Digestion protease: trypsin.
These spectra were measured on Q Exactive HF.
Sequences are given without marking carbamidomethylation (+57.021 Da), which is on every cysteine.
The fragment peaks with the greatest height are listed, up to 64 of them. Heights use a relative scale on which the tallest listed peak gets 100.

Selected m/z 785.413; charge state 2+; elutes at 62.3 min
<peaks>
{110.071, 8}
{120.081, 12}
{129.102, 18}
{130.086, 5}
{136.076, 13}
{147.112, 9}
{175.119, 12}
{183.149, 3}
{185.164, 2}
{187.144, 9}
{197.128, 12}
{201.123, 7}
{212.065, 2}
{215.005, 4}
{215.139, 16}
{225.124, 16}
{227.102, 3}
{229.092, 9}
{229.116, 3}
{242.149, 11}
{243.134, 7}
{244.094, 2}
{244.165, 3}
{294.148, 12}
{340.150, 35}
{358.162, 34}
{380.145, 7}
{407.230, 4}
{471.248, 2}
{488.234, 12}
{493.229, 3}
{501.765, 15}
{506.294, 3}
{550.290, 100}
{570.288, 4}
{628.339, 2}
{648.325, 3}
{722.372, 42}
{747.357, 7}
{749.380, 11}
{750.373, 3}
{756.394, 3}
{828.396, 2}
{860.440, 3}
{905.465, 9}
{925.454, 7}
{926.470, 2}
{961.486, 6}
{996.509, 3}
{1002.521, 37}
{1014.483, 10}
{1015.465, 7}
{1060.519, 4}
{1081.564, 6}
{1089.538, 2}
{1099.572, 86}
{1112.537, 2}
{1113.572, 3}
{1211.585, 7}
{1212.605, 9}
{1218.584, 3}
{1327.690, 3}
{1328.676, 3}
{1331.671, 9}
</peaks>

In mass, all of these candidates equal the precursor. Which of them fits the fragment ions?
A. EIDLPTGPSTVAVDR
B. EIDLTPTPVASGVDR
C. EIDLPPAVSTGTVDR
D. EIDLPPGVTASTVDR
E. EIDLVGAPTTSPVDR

Answer D: EIDLPPGVTASTVDR.

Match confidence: firm, 99%
Annotation:
mz,ion
175.12,y_1
648.33,y_6
749.38,y_7
905.47,y_9
1002.52,y_10
501.77,y_10(2+)
1099.57,y_11
550.29,y_11(2+)
1327.69,y_13
243.13,b_2
358.16,b_3
471.25,b_4
722.37,b_7
1081.56,y_11-H2O
225.12,b_2-H2O
340.15,b_3-H2O
215.14,a_2
201.12,int VT
229.12,int ID